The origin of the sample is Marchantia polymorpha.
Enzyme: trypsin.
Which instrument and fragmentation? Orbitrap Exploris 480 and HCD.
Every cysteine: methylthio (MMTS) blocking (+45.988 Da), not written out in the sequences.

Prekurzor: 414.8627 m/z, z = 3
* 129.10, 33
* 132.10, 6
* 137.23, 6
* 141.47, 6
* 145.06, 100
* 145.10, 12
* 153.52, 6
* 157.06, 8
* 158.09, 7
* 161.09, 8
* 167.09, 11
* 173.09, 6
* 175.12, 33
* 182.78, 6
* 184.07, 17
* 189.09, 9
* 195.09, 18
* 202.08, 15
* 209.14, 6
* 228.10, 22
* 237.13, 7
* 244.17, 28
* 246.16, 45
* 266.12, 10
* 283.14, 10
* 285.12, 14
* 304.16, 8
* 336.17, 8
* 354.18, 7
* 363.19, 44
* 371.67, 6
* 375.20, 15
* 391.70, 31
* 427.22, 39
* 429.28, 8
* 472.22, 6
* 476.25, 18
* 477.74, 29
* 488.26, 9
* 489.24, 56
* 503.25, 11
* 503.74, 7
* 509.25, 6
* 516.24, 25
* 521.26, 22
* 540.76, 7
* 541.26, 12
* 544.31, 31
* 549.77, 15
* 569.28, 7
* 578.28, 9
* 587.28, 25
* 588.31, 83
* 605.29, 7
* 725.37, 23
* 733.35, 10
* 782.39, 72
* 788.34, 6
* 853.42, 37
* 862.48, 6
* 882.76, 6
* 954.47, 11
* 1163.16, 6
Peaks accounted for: 145.06 = b2 | 145.10 = internal TA-CO | 158.09 = y1-NH3 | 161.09 = internal ST-CO | 167.09 = internal GH-CO | 173.09 = internal TA | 175.12 = y1 | 184.07 = b3-H2O | 189.09 = internal ST | 195.09 = internal GH | 202.08 = b3 | 209.14 = internal HV-CO | 237.13 = internal HV | 246.16 = y2 | 266.12 = internal AGH | 363.19 = y6 2+ | 375.20 = y3 | 391.70 = y7 2+ | 427.22 = y8 2+ | 472.22 = y4-NH3 | 477.74 = y9 2+ | 489.24 = y4 | 521.26 = y10 2+ | 540.76 = y11-H2O 2+ | 549.77 = y11 2+ | 569.28 = y12-H2O 2+ | 578.28 = y12 2+ | 588.31 = y5 | 725.37 = y6 | 782.39 = y7 | 853.42 = y8 | 954.47 = y9
Proposed sequence: SGGSTAGHVNQ(+0.98)AR - very high
Calculated mass: 1241.5749 Da
Intensity explained: 69%
Cleavages seen: 12 of 12
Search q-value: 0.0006
Precursor neutral mass: 1241.566 Da
Order not shown by the fragments: none